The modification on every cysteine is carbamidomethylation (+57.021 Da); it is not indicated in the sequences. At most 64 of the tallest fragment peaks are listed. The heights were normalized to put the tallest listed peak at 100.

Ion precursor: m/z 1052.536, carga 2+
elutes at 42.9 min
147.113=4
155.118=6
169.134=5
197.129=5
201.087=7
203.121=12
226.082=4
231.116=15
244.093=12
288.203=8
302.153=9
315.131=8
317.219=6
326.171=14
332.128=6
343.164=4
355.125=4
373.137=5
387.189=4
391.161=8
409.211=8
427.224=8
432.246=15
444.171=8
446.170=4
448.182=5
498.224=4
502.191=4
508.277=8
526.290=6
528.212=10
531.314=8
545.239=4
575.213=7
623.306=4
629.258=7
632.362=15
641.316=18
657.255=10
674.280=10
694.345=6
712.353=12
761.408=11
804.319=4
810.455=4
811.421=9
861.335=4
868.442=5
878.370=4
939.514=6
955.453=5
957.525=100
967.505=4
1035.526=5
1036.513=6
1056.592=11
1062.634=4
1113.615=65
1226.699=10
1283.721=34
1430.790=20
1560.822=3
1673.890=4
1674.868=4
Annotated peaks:
y1	147.113
internal VP-CO	169.134
internal VP	197.129
internal AE	201.087
a2	203.121
internal EN-H2O	226.082
b2	231.116
internal EN	244.093
b3	302.153
internal AEN	315.131
y3	317.219
internal PVE	326.171
internal MAE	332.128
internal ENE-H2O	355.125
internal ENE	373.137
internal TVDA	387.189
internal NEF	391.161
y4	432.246
internal AENE	444.171
internal MAEN	446.170
internal NEFG	448.182
internal PVETV	526.290
b5-NH3	528.212
y5	531.314
b5	545.239
y6	632.362
internal PVETVD	641.316
b6-NH3	657.255
b6	674.280
y7	761.408
b7-NH3	804.319
b8	878.370
y9-H2O	939.514
y9	957.525
y10	1056.592
y11	1113.615
y12	1226.699
y13	1283.721
y14	1430.790
Leading candidate: VMAENEFGIGVPVETVDAVK - high, 99%
Modifications: none | Calculated mass: 2103.0558 Da | Intensity explained: 78% | Cleavages seen: 15 of 19 | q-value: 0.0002 | Order not fixed by the main ion series: V1-M2, E4-N5, P12-V13, A18-V19

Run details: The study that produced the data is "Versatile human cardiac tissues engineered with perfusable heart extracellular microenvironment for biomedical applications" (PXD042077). The sample was obtained from Sus scrofa domesticus. Sample details: material: decellularized heart extracellular matrix hydrogel. The proteins had been digested by trypsin. Run on Q Exactive HF, fragmented with HCD.